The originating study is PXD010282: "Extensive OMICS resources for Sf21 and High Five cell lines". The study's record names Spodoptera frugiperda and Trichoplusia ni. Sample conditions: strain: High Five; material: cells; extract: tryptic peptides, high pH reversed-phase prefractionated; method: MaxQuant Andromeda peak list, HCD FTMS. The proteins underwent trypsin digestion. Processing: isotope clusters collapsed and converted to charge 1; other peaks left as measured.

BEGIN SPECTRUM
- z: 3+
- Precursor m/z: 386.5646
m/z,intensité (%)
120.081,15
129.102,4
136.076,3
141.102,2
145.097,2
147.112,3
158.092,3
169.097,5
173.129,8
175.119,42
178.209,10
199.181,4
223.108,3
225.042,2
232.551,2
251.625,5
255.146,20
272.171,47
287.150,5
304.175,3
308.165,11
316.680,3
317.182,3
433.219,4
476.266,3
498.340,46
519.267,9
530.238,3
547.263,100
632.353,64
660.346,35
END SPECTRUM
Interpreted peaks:
| m/z | ion |
|---|---|
| 175.119 | y1 +R |
| 272.171 | y2 +P |
| 498.340 | y4 +II |
| 304.175 | b2 +FR |
| 433.219 | b3 +E |
| 547.263 | b4 +N |
| 660.346 | b5 +I |
| 158.092 | y1-NH3 |
| 255.146 | y2-NH3 |
| 287.150 | b2-NH3 |
| 530.238 | b4-NH3 |
| 519.267 | a4 |
| 632.353 | a5 |
| 120.081 | Imm-F |
Possible peptides: {"FRENIIIPR": "99%"}
Chemical formula: C53H88N16O13
Precursor error: +0.3 ppm
Backbone bonds with an ion: 6 of 8
Precursor neutral mass: 1156.672 Da